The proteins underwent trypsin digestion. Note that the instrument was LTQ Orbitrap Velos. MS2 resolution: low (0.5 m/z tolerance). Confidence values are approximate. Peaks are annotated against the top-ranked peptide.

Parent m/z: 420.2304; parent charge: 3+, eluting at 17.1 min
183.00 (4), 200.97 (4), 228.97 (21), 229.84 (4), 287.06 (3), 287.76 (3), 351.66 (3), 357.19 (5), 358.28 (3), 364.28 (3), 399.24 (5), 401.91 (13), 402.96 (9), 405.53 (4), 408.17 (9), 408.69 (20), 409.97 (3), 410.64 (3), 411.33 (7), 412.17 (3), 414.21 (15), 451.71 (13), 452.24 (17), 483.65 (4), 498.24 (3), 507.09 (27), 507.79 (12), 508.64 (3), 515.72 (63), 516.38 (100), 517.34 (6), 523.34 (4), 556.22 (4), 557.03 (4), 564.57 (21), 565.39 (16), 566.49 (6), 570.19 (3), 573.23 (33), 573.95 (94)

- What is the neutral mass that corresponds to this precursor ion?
  By the relation M = (m/z − 1.00728) × 3, M is 1257.669 Da.

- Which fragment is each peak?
  y3 +NLR 401.91 | y5 +GD 573.95 | y7++ +KI 408.69 | y9++ +SQ 515.72 | b2 +EV 228.97 | a2 200.97 | precursor-H2O+++ 414.21

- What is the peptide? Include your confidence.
  * EVSQKIGDNLR [98%]

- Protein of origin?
  Apolipoprotein A-IV (APOA4, P06727), residues 119 to 129.